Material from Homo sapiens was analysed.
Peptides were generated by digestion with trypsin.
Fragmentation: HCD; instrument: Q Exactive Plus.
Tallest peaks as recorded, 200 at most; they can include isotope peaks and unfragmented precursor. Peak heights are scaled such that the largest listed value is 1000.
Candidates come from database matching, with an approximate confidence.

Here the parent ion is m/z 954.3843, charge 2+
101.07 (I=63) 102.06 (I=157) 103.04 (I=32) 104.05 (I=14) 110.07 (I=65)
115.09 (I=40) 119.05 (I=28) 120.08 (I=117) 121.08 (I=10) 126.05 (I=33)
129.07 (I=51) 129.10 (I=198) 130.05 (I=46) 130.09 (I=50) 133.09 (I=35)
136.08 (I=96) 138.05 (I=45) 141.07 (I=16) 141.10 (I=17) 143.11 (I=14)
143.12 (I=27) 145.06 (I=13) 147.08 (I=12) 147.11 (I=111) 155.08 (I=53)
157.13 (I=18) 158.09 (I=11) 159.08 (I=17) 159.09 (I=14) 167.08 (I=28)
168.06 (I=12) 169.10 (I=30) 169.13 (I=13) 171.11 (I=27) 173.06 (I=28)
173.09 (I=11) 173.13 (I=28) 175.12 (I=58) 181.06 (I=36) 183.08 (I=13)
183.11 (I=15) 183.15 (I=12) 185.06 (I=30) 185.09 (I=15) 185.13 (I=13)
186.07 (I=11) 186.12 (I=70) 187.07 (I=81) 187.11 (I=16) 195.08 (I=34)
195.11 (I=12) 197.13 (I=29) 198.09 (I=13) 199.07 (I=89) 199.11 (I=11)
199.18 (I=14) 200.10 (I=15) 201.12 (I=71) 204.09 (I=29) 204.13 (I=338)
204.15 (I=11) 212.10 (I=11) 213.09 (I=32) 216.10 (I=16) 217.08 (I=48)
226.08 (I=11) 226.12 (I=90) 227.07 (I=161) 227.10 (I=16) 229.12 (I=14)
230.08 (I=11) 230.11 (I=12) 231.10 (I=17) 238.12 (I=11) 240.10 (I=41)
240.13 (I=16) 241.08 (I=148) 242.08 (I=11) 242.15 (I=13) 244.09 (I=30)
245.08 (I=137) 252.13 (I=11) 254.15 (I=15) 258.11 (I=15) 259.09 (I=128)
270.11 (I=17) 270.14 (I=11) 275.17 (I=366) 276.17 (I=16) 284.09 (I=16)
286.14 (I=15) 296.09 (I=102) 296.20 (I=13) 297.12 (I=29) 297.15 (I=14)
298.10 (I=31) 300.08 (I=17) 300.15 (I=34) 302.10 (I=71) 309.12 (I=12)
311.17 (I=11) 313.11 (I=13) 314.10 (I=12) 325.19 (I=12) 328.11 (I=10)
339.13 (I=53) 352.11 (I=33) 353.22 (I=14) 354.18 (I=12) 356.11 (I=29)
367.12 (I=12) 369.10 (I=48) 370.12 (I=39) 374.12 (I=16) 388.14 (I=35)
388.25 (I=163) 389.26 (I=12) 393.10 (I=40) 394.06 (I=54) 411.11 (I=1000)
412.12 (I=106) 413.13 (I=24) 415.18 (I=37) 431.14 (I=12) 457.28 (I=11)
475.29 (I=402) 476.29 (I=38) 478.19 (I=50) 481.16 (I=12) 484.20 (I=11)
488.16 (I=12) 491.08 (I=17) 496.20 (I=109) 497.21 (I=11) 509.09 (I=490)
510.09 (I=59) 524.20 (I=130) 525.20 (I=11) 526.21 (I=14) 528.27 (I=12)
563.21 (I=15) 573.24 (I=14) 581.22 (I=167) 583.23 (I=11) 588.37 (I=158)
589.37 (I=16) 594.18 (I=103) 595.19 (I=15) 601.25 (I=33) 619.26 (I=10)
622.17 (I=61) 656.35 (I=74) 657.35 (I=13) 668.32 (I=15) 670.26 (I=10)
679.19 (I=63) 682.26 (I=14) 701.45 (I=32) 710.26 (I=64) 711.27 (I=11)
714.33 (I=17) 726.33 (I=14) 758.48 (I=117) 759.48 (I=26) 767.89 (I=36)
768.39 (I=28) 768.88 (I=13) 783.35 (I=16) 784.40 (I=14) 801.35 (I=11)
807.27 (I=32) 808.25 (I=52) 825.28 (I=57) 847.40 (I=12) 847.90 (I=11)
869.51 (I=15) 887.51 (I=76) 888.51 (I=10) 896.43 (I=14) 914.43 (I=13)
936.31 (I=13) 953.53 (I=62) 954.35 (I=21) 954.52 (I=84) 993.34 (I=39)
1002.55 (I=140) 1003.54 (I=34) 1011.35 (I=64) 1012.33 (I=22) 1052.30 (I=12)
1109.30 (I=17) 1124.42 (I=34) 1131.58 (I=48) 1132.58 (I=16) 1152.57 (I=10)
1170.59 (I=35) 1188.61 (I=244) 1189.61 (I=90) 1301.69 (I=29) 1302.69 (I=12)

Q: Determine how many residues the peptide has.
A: Length: 17 residues.

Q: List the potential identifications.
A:
1. [Acetyl]-S[Phospho]DS[Phospho]DLGEDEGLLSLAGK, probability 0.99

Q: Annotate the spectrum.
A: 147.11 -> y1, 204.13 -> y2, 275.17 -> y3, 388.25 -> y4, 475.29 -> y5, 588.37 -> y6, 701.45 -> y7, 758.48 -> y8, 887.51 -> y9, 1002.55 -> y10, 1131.58 -> y11, 1188.61 -> y12, 1301.69 -> y13, 129.10 -> y1-18, 130.09 -> y1-17, 186.12 -> y2-18, 187.11 -> y2-17, 457.28 -> y5-18, 869.51 -> y9-18, 1170.59 -> y12-18, 783.35 -> y15-18^2+, 227.07 -> b2-98, 394.06 -> b3-98, 509.09 -> b4-98, 622.17 -> b5-98, 679.19 -> b6-98, 808.25 -> b7-98, 242.15 -> LAG internal, 284.09 -> GED-18 internal, 286.14 -> DLG internal, 300.15 -> LGE internal, 302.10 -> GED internal, 356.11 -> EDE-18 internal, 374.12 -> EDE internal, 415.18 -> DLGE internal, 431.14 -> GEDE internal, 102.06 -> imm E, 276.17 -> y3 13C, 389.26 -> y4 13C, 476.29 -> y5 13C, 510.09 -> b4-98 13C, 589.37 -> y6 13C, 759.48 -> y8 13C, 1003.54 -> y10 13C, 1132.58 -> y11 13C, 1189.61 -> y12 13C, 1302.69 -> y13 13C

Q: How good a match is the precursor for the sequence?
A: By calculation the m/z is 954.3816, which means an error of +2.8 ppm.